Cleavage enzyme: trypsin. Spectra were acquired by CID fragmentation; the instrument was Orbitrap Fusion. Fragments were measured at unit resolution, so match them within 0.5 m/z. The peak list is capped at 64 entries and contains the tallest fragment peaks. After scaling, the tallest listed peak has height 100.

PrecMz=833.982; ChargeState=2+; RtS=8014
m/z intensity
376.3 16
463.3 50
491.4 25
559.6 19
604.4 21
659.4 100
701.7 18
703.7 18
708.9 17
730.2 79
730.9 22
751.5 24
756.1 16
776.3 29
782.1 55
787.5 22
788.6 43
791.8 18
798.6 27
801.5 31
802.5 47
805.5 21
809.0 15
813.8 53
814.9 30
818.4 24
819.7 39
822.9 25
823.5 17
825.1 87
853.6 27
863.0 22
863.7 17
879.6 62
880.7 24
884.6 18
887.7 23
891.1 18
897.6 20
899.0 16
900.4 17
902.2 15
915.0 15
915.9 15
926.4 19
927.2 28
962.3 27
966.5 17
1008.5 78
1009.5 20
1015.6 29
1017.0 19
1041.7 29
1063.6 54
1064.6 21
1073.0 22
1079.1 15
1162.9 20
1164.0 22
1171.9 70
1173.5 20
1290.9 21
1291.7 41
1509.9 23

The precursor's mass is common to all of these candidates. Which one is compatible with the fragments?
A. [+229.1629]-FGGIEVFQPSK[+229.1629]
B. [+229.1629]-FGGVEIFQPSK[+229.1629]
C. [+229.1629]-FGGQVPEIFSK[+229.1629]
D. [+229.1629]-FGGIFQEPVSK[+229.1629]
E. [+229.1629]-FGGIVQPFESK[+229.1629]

D, sequence [+229.1629]-FGGIFQEPVSK[+229.1629]. Matched b and y ions by option: 7 for A, 5 for B, 5 for C, 12 for D and 8 for E.

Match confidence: confident
Matched peaks: 376.3 y1, 463.3 y2 or a3, 491.4 b3, 604.4 b4, 659.4 y4, 751.5 b5, 788.6 y5, 825.1 precursor-H2O++, 879.6 b6, 880.7 b6 isotope, 1008.5 b7, 1009.5 b7 isotope, 1063.6 y7, 1064.6 y7 isotope, 1290.9 y10, 1291.7 b10